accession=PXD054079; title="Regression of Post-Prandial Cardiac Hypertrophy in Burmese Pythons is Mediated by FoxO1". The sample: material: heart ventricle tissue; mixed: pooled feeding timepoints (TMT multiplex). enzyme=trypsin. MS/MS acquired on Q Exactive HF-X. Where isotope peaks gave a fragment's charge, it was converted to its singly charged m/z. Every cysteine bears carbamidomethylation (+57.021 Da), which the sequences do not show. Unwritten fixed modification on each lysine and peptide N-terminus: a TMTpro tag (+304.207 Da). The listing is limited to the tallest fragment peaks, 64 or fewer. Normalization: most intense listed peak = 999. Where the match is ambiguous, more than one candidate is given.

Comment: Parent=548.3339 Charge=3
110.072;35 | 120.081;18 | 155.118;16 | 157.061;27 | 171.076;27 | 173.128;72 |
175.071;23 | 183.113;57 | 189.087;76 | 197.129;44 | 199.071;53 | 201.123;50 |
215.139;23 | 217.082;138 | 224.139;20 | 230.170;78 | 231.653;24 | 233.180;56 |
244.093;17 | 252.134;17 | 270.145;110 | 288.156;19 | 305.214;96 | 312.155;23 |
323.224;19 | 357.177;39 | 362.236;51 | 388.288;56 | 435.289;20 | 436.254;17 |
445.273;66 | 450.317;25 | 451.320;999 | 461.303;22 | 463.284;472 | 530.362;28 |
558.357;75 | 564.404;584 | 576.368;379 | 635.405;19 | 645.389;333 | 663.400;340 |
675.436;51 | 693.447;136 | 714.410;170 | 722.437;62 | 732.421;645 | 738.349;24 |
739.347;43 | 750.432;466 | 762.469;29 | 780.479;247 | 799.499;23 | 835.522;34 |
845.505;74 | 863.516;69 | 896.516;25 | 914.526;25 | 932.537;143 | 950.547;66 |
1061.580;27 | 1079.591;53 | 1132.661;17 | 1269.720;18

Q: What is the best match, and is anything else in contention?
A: GTISSLSELK [near certain, 99%]

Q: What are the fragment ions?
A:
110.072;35 [?] | 120.081;18 [?] | 155.118;16 [?] | 157.061;27 [internal SS-H2O] | 171.076;27 [?] | 173.128;72 [internal IS-CO] |
175.071;23 [internal SS] | 183.113;57 [internal IS-H2O] | 189.087;76 [internal SE-CO] | 197.129;44 [internal TI-H2O] | 199.071;53 [internal SE-H2O] | 201.123;50 [internal IS] |
215.139;23 [internal TI] | 217.082;138 [internal SE] | 224.139;20 [?] | 230.170;78 [?] | 231.653;24 [?] | 233.180;56 [?] |
244.093;17 [?] | 252.134;17 [?] | 270.145;110 [internal ISS-H2O] | 288.156;19 [internal ISS] | 305.214;96 [cleaved tag] | 312.155;23 [?] |
323.224;19 [?] | 357.177;39 [?] | 362.236;51 [b(1)+] | 388.288;56 [?] | 435.289;20 [a(2)+] | 436.254;17 [?] |
445.273;66 [b(2)-H2O+] | 450.317;25 [?] | 451.320;999 [y(1)+] | 461.303;22 [?] | 463.284;472 [b(2)+] | 530.362;28 [?] |
558.357;75 [b(3)-H2O+] | 564.404;584 [y(2)+] | 576.368;379 [b(3)+] | 635.405;19 [a(4)+] | 645.389;333 [b(4)-H2O+] | 663.400;340 [b(4)+] |
675.436;51 [y(3)-H2O+] | 693.447;136 [y(3)+] | 714.410;170 [?] | 722.437;62 [a(5)+] | 732.421;645 [b(5)-H2O+] | 738.349;24 [?] |
739.347;43 [?] | 750.432;466 [b(5)+] | 762.469;29 [y(4)-H2O+] | 780.479;247 [y(4)+] | 799.499;23 [?] | 835.522;34 [a(6)+] |
845.505;74 [b(6)-H2O+] | 863.516;69 [b(6)+] | 896.516;25 [?] | 914.526;25 [?] | 932.537;143 [b(7)-H2O+] | 950.547;66 [b(7)+] |
1061.580;27 [b(8)-H2O+] | 1079.591;53 [b(8)+] | 1132.661;17 [?] | 1269.720;18 [?]

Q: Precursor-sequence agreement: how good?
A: The theoretical m/z is 548.3339, which gives an error of 0.0 ppm.

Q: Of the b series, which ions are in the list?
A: b1, b2, b3, b4, b5, b6, b7 and b8.

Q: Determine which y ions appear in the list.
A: y1, y2, y3 and y4.

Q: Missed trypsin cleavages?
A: Missed sites: 0.